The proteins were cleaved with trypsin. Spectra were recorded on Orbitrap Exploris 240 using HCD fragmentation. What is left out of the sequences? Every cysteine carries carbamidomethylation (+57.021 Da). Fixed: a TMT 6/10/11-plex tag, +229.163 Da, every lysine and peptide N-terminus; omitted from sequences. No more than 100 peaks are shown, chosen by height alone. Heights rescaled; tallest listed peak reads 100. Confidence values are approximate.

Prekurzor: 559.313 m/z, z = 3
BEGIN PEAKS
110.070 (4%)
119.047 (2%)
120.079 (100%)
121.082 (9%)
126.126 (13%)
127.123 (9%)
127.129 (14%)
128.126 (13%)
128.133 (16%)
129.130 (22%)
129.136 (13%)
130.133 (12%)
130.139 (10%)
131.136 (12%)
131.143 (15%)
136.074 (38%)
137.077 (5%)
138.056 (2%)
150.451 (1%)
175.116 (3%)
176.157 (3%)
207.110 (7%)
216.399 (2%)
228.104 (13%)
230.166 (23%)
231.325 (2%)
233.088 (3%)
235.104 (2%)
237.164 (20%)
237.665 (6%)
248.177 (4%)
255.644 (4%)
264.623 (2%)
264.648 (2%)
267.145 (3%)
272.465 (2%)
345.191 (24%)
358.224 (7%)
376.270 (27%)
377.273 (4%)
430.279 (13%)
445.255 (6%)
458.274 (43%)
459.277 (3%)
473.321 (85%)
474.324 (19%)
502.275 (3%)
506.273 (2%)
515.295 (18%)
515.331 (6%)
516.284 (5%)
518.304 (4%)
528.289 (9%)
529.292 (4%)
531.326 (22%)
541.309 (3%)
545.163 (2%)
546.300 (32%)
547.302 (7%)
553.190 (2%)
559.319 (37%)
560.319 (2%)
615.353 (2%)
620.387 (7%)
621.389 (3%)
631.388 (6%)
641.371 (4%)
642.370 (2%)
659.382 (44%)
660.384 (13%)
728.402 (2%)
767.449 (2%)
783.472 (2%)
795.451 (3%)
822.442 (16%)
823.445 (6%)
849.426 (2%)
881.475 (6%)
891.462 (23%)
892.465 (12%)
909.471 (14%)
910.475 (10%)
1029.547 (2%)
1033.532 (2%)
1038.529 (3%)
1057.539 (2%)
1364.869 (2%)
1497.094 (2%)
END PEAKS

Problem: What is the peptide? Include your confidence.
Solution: QSTLYSFFPK [near certain]

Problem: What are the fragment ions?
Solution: imm F at 120.079; imm F M+1 at 121.082; tag reporter at 126.126; tag reporter at 127.123; tag reporter at 127.129; tag reporter at 128.126; tag reporter at 128.133; tag reporter at 129.130; tag reporter at 129.136; tag reporter at 130.133; tag reporter at 130.139; tag reporter at 131.136; tag reporter at 131.143; imm Y at 136.074; imm Y M+1 at 137.077; int SF-CO at 207.110; cleaved tag at 230.166; int SF at 235.104; y2²⁺ at 237.164; y2²⁺ M+1 at 237.665; b1 at 358.224; y1 at 376.270; y1 M+1 at 377.273; b2 at 445.255; y2 at 473.321; y2 M+1 at 474.324; a3 at 518.304; b3-H2O at 528.289; b3-H2O M+1 at 529.292; b3 at 546.300; b3 M+1 at 547.302; y3 at 620.387; y3 M+1 at 621.389; a4 at 631.388; b4-H2O at 641.371; b4-H2O M+1 at 642.370; b4 at 659.382; b4 M+1 at 660.384; y4 at 767.449; b5 at 822.442; b5 M+1 at 823.445; a6 at 881.475; b6-H2O at 891.462; b6-H2O M+1 at 892.465; b6 at 909.471; b6 M+1 at 910.475; b7-H2O at 1038.529

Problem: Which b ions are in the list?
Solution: b1, b2, b3, b4, b5 and b6.

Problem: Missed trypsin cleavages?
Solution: No missed sites.

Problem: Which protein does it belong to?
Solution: DNA mismatch repair protein Msh6 (Msh6, P54276), residues 4 to 13.